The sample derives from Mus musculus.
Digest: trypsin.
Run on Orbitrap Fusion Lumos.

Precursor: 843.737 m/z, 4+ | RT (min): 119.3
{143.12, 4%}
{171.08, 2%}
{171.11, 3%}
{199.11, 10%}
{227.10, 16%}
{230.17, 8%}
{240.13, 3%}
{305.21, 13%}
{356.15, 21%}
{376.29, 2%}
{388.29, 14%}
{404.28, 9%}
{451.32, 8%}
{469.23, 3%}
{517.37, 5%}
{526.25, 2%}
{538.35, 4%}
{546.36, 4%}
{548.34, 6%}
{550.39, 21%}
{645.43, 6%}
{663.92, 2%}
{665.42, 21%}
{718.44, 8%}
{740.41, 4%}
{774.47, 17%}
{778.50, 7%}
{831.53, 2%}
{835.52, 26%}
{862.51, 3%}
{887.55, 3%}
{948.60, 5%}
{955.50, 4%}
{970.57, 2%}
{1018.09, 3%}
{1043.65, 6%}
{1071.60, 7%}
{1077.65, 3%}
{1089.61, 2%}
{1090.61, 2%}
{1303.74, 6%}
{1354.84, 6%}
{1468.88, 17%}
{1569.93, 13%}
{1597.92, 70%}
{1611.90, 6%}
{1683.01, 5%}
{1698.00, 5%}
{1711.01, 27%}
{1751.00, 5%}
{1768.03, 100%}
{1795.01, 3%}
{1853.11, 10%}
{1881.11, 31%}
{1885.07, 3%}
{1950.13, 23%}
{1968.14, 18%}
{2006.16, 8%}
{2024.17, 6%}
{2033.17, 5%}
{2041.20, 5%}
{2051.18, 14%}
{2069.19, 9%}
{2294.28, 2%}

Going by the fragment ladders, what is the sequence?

The precursor at m/z 843.737, charge 4+, has a neutral mass of 3370.919 Da.

The y-ion series, read from the C-terminus, with a start of 19.018 (water plus a proton):
y2 550.39: +531.37 = a gap consistent with K(+304.21) + V
y3 665.42: +115.03 = D
y4 778.50: +113.08 = L/I
y5 835.52: +57.02 = G
y6 948.60: +113.08 = L/I
y7 1077.65: +129.05 = E
y9 1303.74: +226.09 = a gap consistent with E + P
MH+ - last y ion: 2068.19 = a gap (residues unknown)

The b ions, taken from the N-terminus, build up from a proton (1.007):
b1 404.28: +403.27 = V with the terminal +304.21
b2 517.37: +113.09 = L/I
b3 645.43: +128.06 = Q
b4 774.47: +129.04 = E
b5 887.55: +113.08 = L/I
b6 1043.65: +156.10 = R
b ion 1354.84: +311.19 = a gap (residues unknown)
b ion 1468.88: +114.04 = N
b ion 1597.92: +129.04 = E
b ion 1711.01: +113.09 = L/I
b ion 1768.03: +57.02 = G
b ion 1881.11: +113.08 = L/I
b ion 1968.14: +87.03 = S
b ion 2069.19: +101.05 = T

Result: [TMTpro]-VLQELR[311.19 Da]NELGLST[226.09 Da]ELGLD[531.37 Da], incomplete where a mass is shown. L stands for leucine or isoleucine, which have the same mass.

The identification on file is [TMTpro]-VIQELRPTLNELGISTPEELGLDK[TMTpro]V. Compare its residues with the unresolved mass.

Gap 311.19 -> PTL (311.185)
Gap 226.09 -> PE (226.095)
Gap 531.37 -> K[TMTpro]V (531.371)
The peptide's calculated mass is 3370.921 Da.

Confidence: very high
Annotation: b13 1768.03 | b11 1597.92 | b14 1881.11 | b12 1711.01 | y5 835.52 | b15-H2O 1950.13 | internal-PEE 356.15 | y3 665.42 | y2 550.39 | b15 1968.14 | b10 1468.88 | b4 774.47 | internal-PE 227.10 | b16-H2O 2051.18 | intact tag 305.21 | a11 1569.93 | a14 1853.11 | internal-PT 199.11 | b1 404.28 | b16 2069.19 | internal-GLDK[TMTpro] 718.44 | y4 778.50 | internal-DK[TMTpro] 548.34 | b3 645.43 | y9 1303.74 | b9 1354.84 | b6 1043.65 | a12 1683.01 | y6 948.60 | b2 517.37 | b13-NH3 1751.00 | a16 2041.20 | internal-LG-CO 143.12 | b5 887.55 | y7 1077.65 | internal-PEEL 469.23 | internal-LG 171.11 | a1 376.29 | internal-PEELG 526.25